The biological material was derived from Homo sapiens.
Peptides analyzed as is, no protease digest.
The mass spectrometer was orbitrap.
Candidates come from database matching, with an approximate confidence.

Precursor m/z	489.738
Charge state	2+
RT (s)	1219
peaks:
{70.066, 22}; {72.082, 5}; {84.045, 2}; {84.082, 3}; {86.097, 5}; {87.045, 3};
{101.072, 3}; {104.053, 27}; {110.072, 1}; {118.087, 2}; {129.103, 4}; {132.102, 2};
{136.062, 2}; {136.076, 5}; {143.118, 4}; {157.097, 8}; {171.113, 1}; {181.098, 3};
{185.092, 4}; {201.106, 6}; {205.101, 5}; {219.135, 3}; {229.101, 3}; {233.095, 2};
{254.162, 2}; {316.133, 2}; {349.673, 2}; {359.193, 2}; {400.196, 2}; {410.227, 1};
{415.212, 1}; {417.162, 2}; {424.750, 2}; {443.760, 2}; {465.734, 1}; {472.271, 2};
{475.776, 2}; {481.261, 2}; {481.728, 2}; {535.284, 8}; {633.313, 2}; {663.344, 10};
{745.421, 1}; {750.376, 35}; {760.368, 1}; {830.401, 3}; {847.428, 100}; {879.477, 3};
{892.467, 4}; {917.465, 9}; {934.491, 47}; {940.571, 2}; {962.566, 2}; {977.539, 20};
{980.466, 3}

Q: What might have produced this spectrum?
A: MPSQSRSSV
Confidence: 0.99

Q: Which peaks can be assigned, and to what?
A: [(118.09, "y1"), (535.28, "y5"), (663.34, "y6"), (750.38, "y7"), (847.43, "y8"), (229.10, "b2"), (316.13, "b3"), (830.40, "y8-NH3"), (415.21, "y8-H2O 2+"), (201.11, "a2"), (157.10, "int. PS-CO"), (185.09, "int. PS"), (70.07, "P immonium"), (72.08, "V immonium"), (84.05, "Q-NH3 immonium"), (101.07, "Q immonium"), (104.05, "M immonium")]

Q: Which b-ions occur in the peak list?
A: b2 and b3.

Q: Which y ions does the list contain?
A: y1, y5, y6, y7 and y8.

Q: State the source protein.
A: Protein Smaug homolog 2 (SAMD4B, Q5PRF9), residues 629 to 637.